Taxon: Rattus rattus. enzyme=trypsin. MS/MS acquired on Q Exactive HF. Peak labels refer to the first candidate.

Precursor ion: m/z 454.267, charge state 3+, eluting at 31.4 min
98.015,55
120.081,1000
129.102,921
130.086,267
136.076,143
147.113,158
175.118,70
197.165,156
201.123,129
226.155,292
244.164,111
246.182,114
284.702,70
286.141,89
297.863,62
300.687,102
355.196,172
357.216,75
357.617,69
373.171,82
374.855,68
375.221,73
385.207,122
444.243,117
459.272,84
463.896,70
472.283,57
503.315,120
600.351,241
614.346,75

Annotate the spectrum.
147.113 = y1 +K, 246.182 = y2 +V, 375.221 = y3 +E, 503.315 = y4 +K, 300.687 = y5^2 +P, 459.272 = y8^2 +LGF, 444.243 = b4, 614.346 = b6 +LG, 129.102 = y1-18, 130.086 = y1-17, 357.216 = y3-18, 201.123 = internal-IS, 226.155 = internal-PK, 355.196 = internal-PKE, 373.171 = internal-SDLG, 120.081 = Imm-F

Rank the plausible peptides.
1. KISDLGFPKEVK: confident

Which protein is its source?
Collagenase 3 (Mmp13, P23097, Rattus norvegicus), residues 364 to 375.

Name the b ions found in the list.
b4 and b6.

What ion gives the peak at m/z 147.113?
That's y1 at m/z 147.113, in other words the last residue (K), charge 1+.

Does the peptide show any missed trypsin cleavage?
Missed cleavage count: 2; located after K1 and K9.